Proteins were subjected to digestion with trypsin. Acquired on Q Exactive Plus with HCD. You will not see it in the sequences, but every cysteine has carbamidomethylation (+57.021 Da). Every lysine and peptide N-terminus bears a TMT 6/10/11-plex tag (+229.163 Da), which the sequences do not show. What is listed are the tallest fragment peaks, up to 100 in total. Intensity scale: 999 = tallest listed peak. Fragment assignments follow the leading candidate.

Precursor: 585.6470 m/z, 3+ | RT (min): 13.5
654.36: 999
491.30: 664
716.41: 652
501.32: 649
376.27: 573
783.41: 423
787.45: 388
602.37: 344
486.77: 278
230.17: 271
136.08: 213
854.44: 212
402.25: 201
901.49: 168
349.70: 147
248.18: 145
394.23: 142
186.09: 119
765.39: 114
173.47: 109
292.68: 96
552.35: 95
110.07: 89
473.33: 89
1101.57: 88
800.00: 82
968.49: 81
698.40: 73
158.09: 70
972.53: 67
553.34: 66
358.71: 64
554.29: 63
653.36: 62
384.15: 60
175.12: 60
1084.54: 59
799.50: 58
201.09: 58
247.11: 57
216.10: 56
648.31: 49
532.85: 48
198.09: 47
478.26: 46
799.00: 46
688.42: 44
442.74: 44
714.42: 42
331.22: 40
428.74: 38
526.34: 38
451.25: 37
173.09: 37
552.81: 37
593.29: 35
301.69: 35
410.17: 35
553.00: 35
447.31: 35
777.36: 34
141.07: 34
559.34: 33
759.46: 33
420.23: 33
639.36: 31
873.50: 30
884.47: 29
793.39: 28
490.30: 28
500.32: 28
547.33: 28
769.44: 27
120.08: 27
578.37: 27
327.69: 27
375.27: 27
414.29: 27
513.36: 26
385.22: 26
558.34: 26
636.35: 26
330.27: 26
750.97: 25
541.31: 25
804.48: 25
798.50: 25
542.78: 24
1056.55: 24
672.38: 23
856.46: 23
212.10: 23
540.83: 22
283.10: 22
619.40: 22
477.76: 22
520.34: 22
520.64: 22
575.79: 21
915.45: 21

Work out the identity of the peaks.
y1 +K = 376.27; y2 +D = 491.30; y3 +Y = 654.36; y3++ = 327.69; y4 +E = 783.41; y5 +A = 854.44; y6 +N = 968.49; b1 +T = 331.22; b2 +A = 402.25; b3 +V = 501.32; b4 +T = 602.37; b5 +N = 716.41; b6 +A = 787.45; b7 +N = 901.49; b8 +A = 972.53; b9 +E = 1101.57; y3-H2O = 636.35; y4-H2O = 765.39; b5-H2O = 698.40; b6-H2O = 769.44; b7-NH3 = 884.47; b9-NH3 = 1084.54; a3 = 473.33; a5 = 688.42; a6 = 759.46; a7 = 873.50; int NA-CO = 158.09; int AE-CO = 173.09; int NA = 186.09; int TN-H2O = 198.09; int AE = 201.09; int TN = 216.10; Imm-Y = 136.08; intact tag = 230.17

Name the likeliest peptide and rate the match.
TAVTNANAEYDK, 0.99

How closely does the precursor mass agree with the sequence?
Using the theoretical m/z of 585.6490, one obtains an error of -3.4 ppm.

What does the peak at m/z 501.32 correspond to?
The signal at m/z 501.32 is annotated b3: the first 3 residues (TAV), charge 1+.

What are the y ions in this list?
y1, y2, y3, y4, y5 and y6.

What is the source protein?
CID domain-containing protein (CTHT_0067800, G0SGW4, Chaetomium thermophilum), residues 175 to 186.